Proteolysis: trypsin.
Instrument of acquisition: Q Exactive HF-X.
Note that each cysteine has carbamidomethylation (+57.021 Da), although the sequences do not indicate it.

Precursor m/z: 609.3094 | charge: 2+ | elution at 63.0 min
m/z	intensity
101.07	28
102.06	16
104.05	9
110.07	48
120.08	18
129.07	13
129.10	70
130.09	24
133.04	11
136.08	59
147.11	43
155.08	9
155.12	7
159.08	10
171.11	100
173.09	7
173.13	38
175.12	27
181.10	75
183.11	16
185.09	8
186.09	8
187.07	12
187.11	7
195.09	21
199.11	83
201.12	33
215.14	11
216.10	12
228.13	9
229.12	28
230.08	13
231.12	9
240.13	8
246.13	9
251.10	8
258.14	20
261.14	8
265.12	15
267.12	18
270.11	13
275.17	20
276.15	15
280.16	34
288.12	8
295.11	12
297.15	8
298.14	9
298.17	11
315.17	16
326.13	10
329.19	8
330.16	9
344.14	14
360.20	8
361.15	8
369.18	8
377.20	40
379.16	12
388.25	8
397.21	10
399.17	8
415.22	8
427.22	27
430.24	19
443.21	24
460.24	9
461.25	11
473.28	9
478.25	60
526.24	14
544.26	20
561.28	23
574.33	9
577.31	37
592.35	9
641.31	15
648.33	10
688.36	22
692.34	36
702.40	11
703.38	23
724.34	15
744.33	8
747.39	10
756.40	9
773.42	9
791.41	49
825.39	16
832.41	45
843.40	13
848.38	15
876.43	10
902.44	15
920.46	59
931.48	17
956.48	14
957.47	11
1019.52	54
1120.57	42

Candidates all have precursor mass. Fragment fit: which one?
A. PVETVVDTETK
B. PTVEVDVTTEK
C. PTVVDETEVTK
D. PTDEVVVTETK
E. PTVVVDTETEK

B, that is, PTVEVDVTTEK.

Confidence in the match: 0.90
Ion assignments: imm(E) = 102.06, y(1)-H2O+ = 129.10, y(1)-NH3+ = 130.09, y(1)+ = 147.11, a(2)+ = 171.11, int(TV-CO) = 173.13, b(2)-H2O+ = 181.10, int(TV-H2O) = 183.11, b(2)+ = 199.11, int(TV) = 201.12, int(VE) = 229.12, y(2)-H2O+ = 258.14, y(2)+ = 276.15, b(3)-H2O+ = 280.16, b(3)+ = 298.17, int(EVD-H2O) = 326.13, int(TVE) = 330.16, int(EVD) = 344.14, y(3)+ = 377.20, int(VDVT) = 415.22, b(4)+ = 427.22, int(VEVD) = 443.21, y(4)-H2O+ = 460.24, y(4)+ = 478.25, y(5)+ = 577.31, b(6)+ = 641.31, y(6)+ = 692.34, y(7)+ = 791.41, y(8)-H2O+ = 902.44, y(8)+ = 920.46, y(9)+ = 1019.52, y(10)+ = 1120.57